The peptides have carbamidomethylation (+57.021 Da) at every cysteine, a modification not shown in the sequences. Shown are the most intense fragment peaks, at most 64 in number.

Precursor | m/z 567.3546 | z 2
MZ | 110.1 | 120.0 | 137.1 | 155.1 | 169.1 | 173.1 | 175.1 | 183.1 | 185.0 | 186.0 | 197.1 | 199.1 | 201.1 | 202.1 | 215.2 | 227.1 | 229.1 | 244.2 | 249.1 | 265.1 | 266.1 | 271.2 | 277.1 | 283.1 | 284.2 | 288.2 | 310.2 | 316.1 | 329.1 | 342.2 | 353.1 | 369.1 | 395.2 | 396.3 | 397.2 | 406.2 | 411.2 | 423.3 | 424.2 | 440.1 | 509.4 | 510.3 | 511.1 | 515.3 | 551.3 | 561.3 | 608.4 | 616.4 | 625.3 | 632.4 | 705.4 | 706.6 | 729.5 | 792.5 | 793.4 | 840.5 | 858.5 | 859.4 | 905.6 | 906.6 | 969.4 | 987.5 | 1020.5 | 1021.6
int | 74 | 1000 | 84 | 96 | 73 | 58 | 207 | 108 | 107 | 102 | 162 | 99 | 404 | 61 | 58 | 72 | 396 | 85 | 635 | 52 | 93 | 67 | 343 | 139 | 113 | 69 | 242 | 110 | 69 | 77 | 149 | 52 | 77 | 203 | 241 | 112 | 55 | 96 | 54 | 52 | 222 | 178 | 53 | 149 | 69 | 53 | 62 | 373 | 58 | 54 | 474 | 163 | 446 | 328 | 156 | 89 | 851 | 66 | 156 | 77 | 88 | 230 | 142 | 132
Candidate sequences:
1. IDISPVLLQK(+8.01), very high
Matched intensity: 35% | Cleavages seen: 9 of 9 | Protein match: Double-strand break repair protein MRE11 (MRE11, P49959) | Protein positions: 162-171 | Measured neutral mass: 1132.695 Da | Stretches of unproven order: none
What each peak is:
137.1,y1-H2O
155.1,y1
201.1,a2
229.1,b2
265.1,y2-H2O
266.1,y2-NH3
283.1,y2
342.2,b3
353.1,y6++
396.3,y3
397.2,y7++
411.2,b4-H2O
509.4,y4
608.4,y5
625.3,b6
705.4,y6
706.6,y6 isotope
792.5,y7
793.4,y7 isotope
905.6,y8
906.6,y8 isotope
1020.5,y9

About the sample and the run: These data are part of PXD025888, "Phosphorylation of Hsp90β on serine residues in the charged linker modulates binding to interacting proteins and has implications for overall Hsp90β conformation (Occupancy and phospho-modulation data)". In terms of species, the sample is from Homo sapiens. Instrument of acquisition: Orbitrap Fusion. MS2 resolution: low (0.5 m/z tolerance).